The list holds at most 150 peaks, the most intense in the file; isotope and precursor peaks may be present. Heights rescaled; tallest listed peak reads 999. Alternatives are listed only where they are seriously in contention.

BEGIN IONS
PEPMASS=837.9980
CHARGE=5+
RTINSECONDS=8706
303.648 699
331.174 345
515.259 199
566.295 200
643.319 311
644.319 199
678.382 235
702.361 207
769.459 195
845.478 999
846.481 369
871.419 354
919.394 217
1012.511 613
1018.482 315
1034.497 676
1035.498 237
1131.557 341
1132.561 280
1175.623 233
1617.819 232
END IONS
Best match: RSAAEQIDYIEELVNKYPIITIEDAM[+15.9949]DENDWDGWK (confidence 60%); anything else (confidence 40%)
Observed mass: 4184.954 Da
Marked peaks: b5 = 515.259, b6 = 643.319, b9 = 1034.497, b14 = 1617.819, b6 M+1 = 644.319, b9 M+1 = 1035.498

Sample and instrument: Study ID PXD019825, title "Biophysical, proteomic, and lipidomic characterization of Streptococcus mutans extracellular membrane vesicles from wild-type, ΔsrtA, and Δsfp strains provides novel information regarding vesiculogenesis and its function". Sample origin: Streptococcus mutans serotype C. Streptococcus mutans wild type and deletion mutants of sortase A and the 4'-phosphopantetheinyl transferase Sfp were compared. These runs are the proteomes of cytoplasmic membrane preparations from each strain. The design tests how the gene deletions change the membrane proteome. Conditions of this sample: material: cytoplasmic membrane; medium: Terleckyj defined medium; genotype: sfp deletion. Peptides were produced with trypsin as the protease. Run on Q Exactive HF.